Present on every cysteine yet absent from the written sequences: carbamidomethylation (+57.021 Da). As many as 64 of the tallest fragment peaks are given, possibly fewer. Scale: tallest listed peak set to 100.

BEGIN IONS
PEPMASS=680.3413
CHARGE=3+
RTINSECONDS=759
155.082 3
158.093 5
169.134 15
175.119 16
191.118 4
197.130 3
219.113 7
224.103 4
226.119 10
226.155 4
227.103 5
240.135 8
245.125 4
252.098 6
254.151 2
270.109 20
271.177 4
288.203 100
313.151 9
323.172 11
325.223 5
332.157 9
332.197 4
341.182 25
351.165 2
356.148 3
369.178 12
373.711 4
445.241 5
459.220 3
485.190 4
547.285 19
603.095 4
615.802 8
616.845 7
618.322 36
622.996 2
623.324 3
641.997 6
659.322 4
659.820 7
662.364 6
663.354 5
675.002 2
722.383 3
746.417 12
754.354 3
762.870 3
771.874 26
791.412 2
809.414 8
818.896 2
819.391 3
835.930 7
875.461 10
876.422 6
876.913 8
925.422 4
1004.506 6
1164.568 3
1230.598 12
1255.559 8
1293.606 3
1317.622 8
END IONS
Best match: DGPVKPQSPEEEKAGSDLR
Assignment confidence: very high
PTMs: none
Molecular formula: C85H139N25O33
Backbone bonds with an ion: 14 of 18
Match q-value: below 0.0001
From protein: Zinc transporter SLC39A7 (Slc39a7, Q31125)
Position in protein: 305-323
Order taken from the database: G2-P3, P6-Q7, P9-E10, G15-S16
What each peak is:
internal-GP 155.082
y1-NH3 158.093
internal-PV-CO 169.134
y1 175.119
internal-PV 197.130
internal-PQ 226.119
internal-KP 226.155
internal-PE 227.103
b5-H2O²⁺ 240.135
b3-H2O 252.098
internal-GPV 254.151
b3 270.109
y2-NH3 271.177
y2 288.203
internal-PQS 313.151
internal-PVK 325.223
a4 341.182
b4-H2O 351.165
internal-PEE 356.148
b4 369.178
y7²⁺ 373.711
internal-PEEE 485.190
y5 547.285
y11²⁺ 615.802
y6 618.322
y18³⁺ 641.997
y12²⁺ 659.322
b7 722.383
y7 746.417
y14-H2O²⁺ 762.870
y14²⁺ 771.874
b8-H2O 791.412
b8 809.414
b16²⁺ 818.896
b16²⁺ iso1 819.391
y15²⁺ 835.930
y8 875.461
y9 1004.506
b11 1164.568
y11 1230.598
b12 1293.606
y12 1317.622

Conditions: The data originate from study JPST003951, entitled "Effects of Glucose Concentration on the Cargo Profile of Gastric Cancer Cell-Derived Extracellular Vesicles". Source species: Mus musculus. Conditions of this sample: strain: GAN-KP gastric cancer cells; material: extracellular vesicles from conditioned medium. For digestion, trypsin was used. Mass spectrometer used: Q Exactive.